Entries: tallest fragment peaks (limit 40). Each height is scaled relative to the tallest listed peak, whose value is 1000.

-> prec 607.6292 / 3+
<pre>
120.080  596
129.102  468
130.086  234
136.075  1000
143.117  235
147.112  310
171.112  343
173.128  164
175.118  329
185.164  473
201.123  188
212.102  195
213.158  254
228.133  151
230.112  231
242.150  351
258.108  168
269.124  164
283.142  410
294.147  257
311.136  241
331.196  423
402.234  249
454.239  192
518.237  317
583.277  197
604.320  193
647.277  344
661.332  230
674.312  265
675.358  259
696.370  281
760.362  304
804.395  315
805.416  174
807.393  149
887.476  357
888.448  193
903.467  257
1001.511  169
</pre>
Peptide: LGTQEYLQQLESHM[Oxidation]K
Certainty: 98%
PTMs: oxidation on M14; Elemental formula: C78H125N21O27S; Theoretical neutral mass: 1819.8774 Da; Mass error: -6.4 ppm; Share of listed intensity explained: 38%; Cleavages seen: 6 of 14; Neutral mass: 1819.866 Da; Order taken from the database: L1-G2, T3-Q9, S12-H13
Assigned peaks:
| m/z | ion |
|---|---|
| 129.102 | y1-H2O |
| 130.086 | y1-NH3 |
| 136.075 | immonium Y |
| 143.117 | a2 |
| 147.112 | y1 |
| 171.112 | b2 |
| 294.147 | y2 |
| 454.239 | y4-CH4SO |
| 518.237 | y4 |
| 583.277 | y5-CH4SO |
| 647.277 | y5 |
| 674.312 | b6-H2O |
| 760.362 | y6 |

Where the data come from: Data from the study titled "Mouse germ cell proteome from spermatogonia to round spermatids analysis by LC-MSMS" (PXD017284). Biological source: Mus musculus. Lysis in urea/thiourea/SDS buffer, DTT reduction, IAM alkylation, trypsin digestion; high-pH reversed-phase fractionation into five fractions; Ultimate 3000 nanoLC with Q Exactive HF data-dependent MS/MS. Experimental condition: material: male germ cells; fraction: fraction 3. The digesting enzyme was trypsin. Which instrument and fragmentation? Q Exactive HF and HCD.